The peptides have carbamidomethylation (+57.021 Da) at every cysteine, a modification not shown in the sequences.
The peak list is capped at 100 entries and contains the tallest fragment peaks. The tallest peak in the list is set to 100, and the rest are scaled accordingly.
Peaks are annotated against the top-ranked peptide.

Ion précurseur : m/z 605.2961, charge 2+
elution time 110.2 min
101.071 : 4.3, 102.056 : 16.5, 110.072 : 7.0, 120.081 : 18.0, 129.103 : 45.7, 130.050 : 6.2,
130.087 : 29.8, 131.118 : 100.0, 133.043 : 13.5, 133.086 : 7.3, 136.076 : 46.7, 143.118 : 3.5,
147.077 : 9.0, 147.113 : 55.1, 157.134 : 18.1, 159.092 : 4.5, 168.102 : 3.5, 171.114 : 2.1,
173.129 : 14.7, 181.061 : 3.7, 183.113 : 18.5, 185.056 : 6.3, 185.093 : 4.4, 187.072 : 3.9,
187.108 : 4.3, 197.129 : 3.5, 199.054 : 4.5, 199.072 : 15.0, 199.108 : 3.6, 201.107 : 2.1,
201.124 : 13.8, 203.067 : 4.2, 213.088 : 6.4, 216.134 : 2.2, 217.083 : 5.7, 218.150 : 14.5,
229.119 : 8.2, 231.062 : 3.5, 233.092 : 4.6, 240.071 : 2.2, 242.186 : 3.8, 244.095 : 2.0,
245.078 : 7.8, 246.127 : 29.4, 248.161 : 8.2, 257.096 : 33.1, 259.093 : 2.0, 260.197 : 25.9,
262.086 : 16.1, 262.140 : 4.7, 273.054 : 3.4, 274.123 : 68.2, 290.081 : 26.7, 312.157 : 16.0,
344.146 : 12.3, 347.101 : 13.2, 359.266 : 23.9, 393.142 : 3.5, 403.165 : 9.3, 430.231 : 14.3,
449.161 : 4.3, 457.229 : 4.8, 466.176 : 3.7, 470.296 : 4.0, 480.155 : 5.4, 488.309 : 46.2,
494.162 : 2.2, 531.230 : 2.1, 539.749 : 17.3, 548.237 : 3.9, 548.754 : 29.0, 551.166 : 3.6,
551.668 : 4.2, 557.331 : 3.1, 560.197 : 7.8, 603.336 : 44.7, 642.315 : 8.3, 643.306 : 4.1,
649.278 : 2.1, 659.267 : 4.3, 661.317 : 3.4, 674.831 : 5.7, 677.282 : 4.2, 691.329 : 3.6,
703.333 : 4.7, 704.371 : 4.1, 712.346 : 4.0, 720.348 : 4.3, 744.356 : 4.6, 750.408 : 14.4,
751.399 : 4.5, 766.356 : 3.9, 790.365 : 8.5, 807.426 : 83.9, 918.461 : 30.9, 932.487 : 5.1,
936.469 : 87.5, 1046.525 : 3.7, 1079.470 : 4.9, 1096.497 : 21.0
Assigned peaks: 147.113 [y1 +K] | 260.197 [y2 +L] | 359.266 [y3 +V] | 488.309 [y4 +E] | 603.336 [y5 +N(+0.98)] | 750.408 [y6 +F] | 807.426 [y7 +G] | 936.469 [y8 +E] | 1096.497 [y9 +C] | 548.754 [y9(2+)] | 274.123 [b2 +LC] | 403.165 [b3 +E] | 129.103 [y1-H2O] | 130.087 [y1-NH3] | 242.186 [y2-H2O] | 470.296 [y4-H2O] | 918.461 [y8-H2O] | 1079.470 [y9-NH3] | 539.749 [y9-H2O(2+)] | 246.127 [a2] | 187.072 [EG internal] | 201.124 [EV-CO internal] | 217.083 [N(+0.98)E-CO internal] | 229.119 [EV internal] | 245.078 [N(+0.98)E internal] | 262.086 [CE-CO internal] | 290.081 [CE internal] | 344.146 [N(+0.98)EV internal] | 347.101 [CEG internal] | 457.229 [N(+0.98)EVL internal] | 102.056 [immonium E] | 120.081 [immonium F] | 133.043 [immonium C(cam)]
Proposed sequence: LCEGFN(+0.98)EVLK, probability 0.99
Molecular formula: C53H84N12O18S; Theoretical neutral mass: 1208.5747 Da; Precursor error: +2.4 ppm; Intensity explained: 61%; Bonds covered: 9 of 9; Protein match: Coiled-coil-helix-coiled-coil-helix domain-containing protein 2 (CHCHD2, Q9Y6H1)

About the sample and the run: The sample derives from Homo sapiens. Recorded for this sample: material: colorectal tissue, microdissected cells (FFPE); clinical group: adenoma. The digesting enzyme was trypsin. Tandem mass spectra were obtained by HCD.